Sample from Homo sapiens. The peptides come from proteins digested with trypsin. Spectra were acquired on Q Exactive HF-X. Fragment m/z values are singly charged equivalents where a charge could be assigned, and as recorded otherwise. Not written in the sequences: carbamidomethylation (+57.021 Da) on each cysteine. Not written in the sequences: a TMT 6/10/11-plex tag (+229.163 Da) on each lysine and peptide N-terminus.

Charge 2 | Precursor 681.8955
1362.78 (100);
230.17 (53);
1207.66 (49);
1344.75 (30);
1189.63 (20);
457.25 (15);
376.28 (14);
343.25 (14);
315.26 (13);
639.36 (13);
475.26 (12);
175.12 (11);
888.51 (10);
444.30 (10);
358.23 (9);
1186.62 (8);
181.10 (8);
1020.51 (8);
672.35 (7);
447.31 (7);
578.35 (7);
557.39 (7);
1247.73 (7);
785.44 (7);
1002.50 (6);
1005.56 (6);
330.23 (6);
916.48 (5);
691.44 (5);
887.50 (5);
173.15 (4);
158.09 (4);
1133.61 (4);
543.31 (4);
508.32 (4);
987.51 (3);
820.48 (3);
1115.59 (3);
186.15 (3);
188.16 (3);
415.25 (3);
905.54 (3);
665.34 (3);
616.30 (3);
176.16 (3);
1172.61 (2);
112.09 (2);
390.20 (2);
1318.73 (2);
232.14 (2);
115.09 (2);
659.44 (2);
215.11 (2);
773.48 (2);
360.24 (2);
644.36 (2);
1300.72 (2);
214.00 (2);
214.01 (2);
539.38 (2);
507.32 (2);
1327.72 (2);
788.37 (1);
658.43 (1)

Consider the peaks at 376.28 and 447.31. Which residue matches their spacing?
A residue mass of 71.04, that of alanine (A), matches the observed gap of 71.03.

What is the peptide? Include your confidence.
QGQELMAK [0.99]

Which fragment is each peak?
mz,ion
230.17,intact tag
330.23,a1
358.23,b1
376.28,y1
415.25,b2
447.31,y2
543.31,b3
578.35,y3
644.36,a4
672.35,b4
691.44,y4
785.44,b5
820.48,y5
916.48,b6
987.51,b7
1005.56,y7
1362.78,precursor

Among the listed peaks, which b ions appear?
b1, b2, b3, b4, b5, b6 and b7.

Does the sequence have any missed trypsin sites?
It has none.